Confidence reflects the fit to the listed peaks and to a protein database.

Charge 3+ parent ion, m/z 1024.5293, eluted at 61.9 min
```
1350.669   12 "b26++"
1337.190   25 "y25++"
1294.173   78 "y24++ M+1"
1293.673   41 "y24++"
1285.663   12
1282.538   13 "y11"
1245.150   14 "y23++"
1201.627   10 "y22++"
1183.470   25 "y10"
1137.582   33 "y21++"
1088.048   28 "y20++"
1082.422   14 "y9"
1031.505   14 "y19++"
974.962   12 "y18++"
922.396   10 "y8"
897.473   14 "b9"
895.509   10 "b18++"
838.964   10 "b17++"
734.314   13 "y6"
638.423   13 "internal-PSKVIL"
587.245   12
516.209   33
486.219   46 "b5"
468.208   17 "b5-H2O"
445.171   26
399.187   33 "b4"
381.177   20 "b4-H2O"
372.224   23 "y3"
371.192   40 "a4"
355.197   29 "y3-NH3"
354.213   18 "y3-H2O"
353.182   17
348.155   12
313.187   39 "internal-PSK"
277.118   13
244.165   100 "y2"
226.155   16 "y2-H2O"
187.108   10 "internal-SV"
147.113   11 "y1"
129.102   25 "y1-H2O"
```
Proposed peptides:
- [Gln->pyro-Glu]-QTSVSPSKVILPRGGSVLVTC[Carbamidomethyl]STSC[Carbamidomethyl]DQPK - confident
Modifications: cyclisation to pyroglutamate on the N-terminus, carbamidomethylation on C21 and carbamidomethylation on C25; Formula: C129H219N37O45S2; Monoisotopic mass: 3070.5427 Da; Matched intensity: 87%; Bond coverage: 17 of 28; Protein's organism: Homo sapiens; Order taken from the database: Q1-V4, P12-V17, S22-T23, S24-D26

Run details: The specimen is from Homo sapiens. Sample conditions: clinical group: histologically normal; time: adult; material: gallbladder; extract: basic reversed-phase peptide fractionation; method: basic reversed-phase fractionation, LTQ Orbitrap Elite; fraction: 18. The method of fragmentation was HCD.